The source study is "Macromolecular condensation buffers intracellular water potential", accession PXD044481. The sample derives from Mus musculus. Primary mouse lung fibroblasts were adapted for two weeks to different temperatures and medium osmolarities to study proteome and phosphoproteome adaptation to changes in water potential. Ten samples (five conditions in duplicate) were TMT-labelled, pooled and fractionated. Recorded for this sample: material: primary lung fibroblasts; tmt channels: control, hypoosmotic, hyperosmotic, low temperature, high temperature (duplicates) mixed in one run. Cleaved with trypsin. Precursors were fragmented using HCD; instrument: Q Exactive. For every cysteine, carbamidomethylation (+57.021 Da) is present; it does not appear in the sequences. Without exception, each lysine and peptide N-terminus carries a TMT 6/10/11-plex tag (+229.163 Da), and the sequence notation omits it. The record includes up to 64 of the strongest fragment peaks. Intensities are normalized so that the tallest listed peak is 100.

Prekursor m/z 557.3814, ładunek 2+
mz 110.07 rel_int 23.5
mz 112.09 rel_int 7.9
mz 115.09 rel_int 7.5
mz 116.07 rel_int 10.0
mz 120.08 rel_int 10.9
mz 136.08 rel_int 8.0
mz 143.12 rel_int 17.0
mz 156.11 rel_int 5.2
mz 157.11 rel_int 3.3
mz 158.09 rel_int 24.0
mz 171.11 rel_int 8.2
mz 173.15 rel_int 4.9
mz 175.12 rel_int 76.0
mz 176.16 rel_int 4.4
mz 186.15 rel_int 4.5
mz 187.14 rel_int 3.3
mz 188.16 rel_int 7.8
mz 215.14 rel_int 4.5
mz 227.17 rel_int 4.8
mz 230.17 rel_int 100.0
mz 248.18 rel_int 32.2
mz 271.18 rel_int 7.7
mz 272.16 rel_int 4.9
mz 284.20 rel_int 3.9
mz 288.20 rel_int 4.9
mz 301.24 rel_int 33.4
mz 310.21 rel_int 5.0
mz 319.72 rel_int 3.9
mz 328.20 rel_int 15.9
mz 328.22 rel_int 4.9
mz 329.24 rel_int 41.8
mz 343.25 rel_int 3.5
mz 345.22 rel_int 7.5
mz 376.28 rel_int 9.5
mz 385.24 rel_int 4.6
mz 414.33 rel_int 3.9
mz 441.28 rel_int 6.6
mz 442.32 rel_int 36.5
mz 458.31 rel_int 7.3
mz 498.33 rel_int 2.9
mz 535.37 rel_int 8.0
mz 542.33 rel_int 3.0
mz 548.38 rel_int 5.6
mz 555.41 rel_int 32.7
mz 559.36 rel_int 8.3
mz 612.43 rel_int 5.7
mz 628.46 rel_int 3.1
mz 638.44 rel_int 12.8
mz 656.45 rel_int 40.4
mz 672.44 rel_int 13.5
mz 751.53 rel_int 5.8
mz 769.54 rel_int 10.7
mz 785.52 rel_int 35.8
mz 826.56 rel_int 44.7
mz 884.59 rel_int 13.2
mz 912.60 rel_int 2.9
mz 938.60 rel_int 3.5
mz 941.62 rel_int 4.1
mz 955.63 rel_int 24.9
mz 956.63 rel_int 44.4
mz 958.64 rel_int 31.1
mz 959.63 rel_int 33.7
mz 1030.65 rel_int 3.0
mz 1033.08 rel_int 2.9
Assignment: VLLTLGIR (confidence 0.99)
Formula: C49[13C]4H97N12[15N]O12; Precursor error: -0.2 ppm; Intensity explained: 67%; Bonds covered: 7 of 7; Source protein: Cell cycle and apoptosis regulator protein 2 (Ccar2, Q8VDP4); Neutral mass: 1112.748 Da; Order not fixed by the main ion series: none
Ion assignments:
m/z 175.12: y1
m/z 288.20: y2
m/z 345.22: y3
m/z 458.31: y4
m/z 559.36: y5
m/z 672.44: y6
m/z 785.52: y7
m/z 329.24: b1
m/z 442.32: b2
m/z 555.41: b3
m/z 656.45: b4
m/z 769.54: b5
m/z 826.56: b6
m/z 157.11: y1-H2O
m/z 158.09: y1-NH3
m/z 271.18: y2-NH3
m/z 328.20: y3-NH3
m/z 441.28: y4-NH3
m/z 542.33: y5-NH3
m/z 638.44: b4-H2O
m/z 751.53: b5-H2O
m/z 301.24: a1
m/z 414.33: a2
m/z 628.46: a4
m/z 548.38: p-H2O^2
m/z 143.12: internal-LG-CO
m/z 171.11: internal-LG
m/z 187.14: internal-LT-CO
m/z 215.14: internal-LT
m/z 227.17: internal-LL
m/z 272.16: internal-TLG
m/z 284.20: internal-LGI
m/z 310.21: internal-LLT-H2O
m/z 328.22: internal-LLT
m/z 385.24: internal-LTLG
m/z 112.09: R-NH3 immonium
m/z 230.17: whole tag